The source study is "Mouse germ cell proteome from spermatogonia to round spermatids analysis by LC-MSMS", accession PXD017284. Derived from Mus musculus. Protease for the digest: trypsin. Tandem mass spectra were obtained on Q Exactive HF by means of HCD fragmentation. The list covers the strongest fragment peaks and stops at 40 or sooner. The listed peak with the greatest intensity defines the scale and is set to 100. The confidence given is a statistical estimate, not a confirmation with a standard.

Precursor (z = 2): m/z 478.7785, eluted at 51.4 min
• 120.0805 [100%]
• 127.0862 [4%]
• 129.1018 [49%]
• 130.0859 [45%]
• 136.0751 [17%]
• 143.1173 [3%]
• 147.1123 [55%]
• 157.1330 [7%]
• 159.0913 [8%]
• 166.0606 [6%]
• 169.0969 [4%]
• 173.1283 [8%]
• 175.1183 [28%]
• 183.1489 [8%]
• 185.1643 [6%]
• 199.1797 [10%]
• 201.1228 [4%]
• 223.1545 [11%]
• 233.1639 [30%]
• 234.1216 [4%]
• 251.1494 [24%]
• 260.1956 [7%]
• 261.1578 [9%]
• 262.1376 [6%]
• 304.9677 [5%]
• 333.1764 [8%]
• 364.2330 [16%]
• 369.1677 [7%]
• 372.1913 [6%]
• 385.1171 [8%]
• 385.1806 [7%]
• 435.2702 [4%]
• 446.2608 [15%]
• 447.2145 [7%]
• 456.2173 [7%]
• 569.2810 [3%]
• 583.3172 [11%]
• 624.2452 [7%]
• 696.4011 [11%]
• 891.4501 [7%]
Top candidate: FLLHLADK (99%)
PTMs: none | Calculated monoisotopic mass: 955.5491 Da | Precursor error: -7.0 ppm | Matched intensity: 68% | From protein: NEDD4-binding protein 1 (N4bp1, Q6A037) | Protein positions: 705-712 | Organism: Mus musculus | Neutral mass: 955.542 Da | Order taken from the database: F1-L2
Annotation:
immonium F: 120.0805
y1-H2O+: 129.1018
y1-NH3+: 130.0859
y1+: 147.1123
internal LH-CO: 223.1545
a2+: 233.1639
internal LH: 251.1494
b2+: 261.1578
y2+: 262.1376
y3+: 333.1764
internal LLH: 364.2330
internal LHLA: 435.2702
y4+: 446.2608
y5+: 583.3172
y6+: 696.4011